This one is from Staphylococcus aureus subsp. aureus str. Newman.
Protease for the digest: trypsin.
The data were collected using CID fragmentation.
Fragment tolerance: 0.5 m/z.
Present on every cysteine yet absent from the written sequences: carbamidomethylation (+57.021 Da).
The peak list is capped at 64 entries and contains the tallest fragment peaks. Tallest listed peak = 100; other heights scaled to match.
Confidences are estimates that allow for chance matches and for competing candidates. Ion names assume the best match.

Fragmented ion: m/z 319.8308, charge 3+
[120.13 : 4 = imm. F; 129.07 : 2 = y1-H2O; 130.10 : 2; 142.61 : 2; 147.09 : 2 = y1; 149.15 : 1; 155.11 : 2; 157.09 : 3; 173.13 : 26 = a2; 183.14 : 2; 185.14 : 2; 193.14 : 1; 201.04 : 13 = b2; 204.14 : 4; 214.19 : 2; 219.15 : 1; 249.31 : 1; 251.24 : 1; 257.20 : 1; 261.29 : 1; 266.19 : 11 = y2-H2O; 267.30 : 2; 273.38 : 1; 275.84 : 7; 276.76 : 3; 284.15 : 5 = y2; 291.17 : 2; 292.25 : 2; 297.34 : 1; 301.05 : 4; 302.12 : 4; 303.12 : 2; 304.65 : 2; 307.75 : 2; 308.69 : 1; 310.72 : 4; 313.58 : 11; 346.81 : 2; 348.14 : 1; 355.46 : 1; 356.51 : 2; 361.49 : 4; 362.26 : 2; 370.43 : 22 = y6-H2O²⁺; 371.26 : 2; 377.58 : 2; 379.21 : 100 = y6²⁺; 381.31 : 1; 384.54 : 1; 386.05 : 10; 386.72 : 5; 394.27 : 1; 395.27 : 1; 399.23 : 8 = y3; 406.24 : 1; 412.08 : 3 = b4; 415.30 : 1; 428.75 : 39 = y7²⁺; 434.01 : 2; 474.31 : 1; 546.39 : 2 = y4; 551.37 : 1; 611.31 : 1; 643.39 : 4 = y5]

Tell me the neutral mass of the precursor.
956.471 Da, the result of (m/z minus 1.00728) times 3.

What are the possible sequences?
TVNPFDHK - almost certain